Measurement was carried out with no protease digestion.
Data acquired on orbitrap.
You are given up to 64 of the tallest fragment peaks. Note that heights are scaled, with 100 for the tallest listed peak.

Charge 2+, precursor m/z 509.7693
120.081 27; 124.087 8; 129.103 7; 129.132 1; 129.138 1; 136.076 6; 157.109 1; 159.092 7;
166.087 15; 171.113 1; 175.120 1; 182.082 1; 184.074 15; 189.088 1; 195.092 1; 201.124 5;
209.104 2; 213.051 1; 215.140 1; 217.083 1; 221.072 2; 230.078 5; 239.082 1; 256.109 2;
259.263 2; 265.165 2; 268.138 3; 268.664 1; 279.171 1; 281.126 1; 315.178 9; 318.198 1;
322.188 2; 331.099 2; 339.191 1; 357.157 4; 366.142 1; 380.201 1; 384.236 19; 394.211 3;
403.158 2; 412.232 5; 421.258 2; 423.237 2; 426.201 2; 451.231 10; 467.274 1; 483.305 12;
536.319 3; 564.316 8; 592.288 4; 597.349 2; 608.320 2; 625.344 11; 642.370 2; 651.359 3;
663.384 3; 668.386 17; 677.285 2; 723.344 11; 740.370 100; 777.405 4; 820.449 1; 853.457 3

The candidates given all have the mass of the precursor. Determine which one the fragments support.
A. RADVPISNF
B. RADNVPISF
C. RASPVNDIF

C, RASPVNDIF.

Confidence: confident
Fragment ions:
740.37  b7
120.08  imm. F
384.24  a4
166.09  y1
723.34  b7-NH3
625.34  b6
315.18  b3
412.23  b4
230.08  internal ND
853.46  b8
608.32  b6-NH3
597.35  a6
426.20  internal PVND
279.17  y2